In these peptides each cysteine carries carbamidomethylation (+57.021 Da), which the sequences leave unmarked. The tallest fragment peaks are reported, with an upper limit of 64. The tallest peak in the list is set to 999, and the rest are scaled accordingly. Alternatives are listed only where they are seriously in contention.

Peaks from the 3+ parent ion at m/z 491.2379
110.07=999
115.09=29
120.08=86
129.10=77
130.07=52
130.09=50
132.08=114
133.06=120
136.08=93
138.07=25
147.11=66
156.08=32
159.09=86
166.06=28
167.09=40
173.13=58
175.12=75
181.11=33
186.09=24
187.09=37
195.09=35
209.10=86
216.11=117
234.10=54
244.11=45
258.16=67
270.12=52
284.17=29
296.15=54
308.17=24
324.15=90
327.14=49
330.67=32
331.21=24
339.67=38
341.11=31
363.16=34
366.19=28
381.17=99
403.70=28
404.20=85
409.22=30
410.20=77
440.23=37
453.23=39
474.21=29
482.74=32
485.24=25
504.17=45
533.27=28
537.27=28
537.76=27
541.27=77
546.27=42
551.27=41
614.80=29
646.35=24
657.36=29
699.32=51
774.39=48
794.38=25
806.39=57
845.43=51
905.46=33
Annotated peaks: 133.06 = y1 +N; 270.12 = y2 +H; 327.14 = y3 +G; 440.23 = y4 +L; 541.27 = y5 +T; 339.67 = y6^2 +H; 806.39 = y8 +GA; 403.70 = y8^2; 905.46 = y9 +V; 453.23 = y9^2; 546.27 = y10^2 +W; 614.80 = y11^2 +H; 410.20 = y11^3; 244.11 = b2 +GW; 381.17 = b3 +H; 794.38 = b7; 330.67 = y6-H2O^2; 366.19 = y7-H2O^2; 537.27 = y10-H2O^2; 537.76 = y10-NH3^2; 363.16 = b3-H2O; 216.11 = a2; 485.24 = precursor-H2O^3; 167.09 = GH-CO internal; 181.11 = AH-CO internal; 195.09 = GH internal; 209.10 = AH internal; 296.15 = WH-CO internal; 308.17 = LGH internal; 324.15 = WH internal; 409.22 = HTLG internal; 110.07 = immonium H; 159.09 = immonium W
Putative peptide: GWHWVGAHTLGHN
Probability: 99%
Modifications: none | Elemental formula: C68H90N22O16 | Share of listed intensity explained: 63% | Bond coverage: 10 of 12 | From protein: N-acetylmuramoyl-L-alanine amidase (PGLYRP2, Q96PD5) | Position in protein: 462-474 | Order taken from the database: G1-W2, G6-A7

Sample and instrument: Taxonomy: Homo sapiens. Experimental condition: material: blood plasma. Which fragmentation method? HCD.